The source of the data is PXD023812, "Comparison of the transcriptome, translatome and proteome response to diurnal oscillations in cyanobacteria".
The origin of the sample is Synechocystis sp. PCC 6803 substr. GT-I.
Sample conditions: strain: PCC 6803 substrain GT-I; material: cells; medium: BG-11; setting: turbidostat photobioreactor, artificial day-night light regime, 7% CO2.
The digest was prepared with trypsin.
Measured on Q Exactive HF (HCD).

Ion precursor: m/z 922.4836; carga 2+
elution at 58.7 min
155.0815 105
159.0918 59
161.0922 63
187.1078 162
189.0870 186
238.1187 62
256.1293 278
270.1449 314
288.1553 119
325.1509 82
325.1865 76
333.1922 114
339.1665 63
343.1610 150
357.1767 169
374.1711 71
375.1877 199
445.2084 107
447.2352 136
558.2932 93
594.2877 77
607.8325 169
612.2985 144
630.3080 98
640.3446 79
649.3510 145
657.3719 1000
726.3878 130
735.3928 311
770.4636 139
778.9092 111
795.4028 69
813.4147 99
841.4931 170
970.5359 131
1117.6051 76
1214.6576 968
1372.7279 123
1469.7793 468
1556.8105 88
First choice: TSVSPGTPFEALPLNWK (high)
Modifications: none; Molecular formula: C86H130N20O25; Bonds covered: 12 of 16; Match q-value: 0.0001; Organism: Synechocystis sp.; Neutral mass: 1842.953 Da; Residues whose order the peaks leave open: T1-S2, G6-T7, P13-L14, W16-K17
Labelled peaks: 155.0815 (internal PG), 159.0918 (imm. W), 161.0922 (a2), 187.1078 (internal SV), 189.0870 (b2), 238.1187 (internal PGT-H2O), 256.1293 (internal PGT), 270.1449 (b3-H2O), 288.1553 (b3), 325.1865 (internal PLN), 333.1922 (y2), 343.1610 (internal SPGT), 357.1767 (b4-H2O), 374.1711 (internal PFE), 375.1877 (b4), 445.2084 (internal PFEA), 447.2352 (y3), 558.2932 (internal PFEAL), 607.8325 (y10++), 612.2985 (b7-H2O), 630.3080 (b7), 640.3446 (y5-NH3), 649.3510 (y11-H2O++), 657.3719 (y5), 726.3878 (y13-H2O++), 735.3928 (y13++), 770.4636 (y6), 778.9092 (y14++), 841.4931 (y7), 970.5359 (y8), 1117.6051 (y9), 1214.6576 (y10), 1372.7279 (y12), 1469.7793 (y13), 1556.8105 (y14)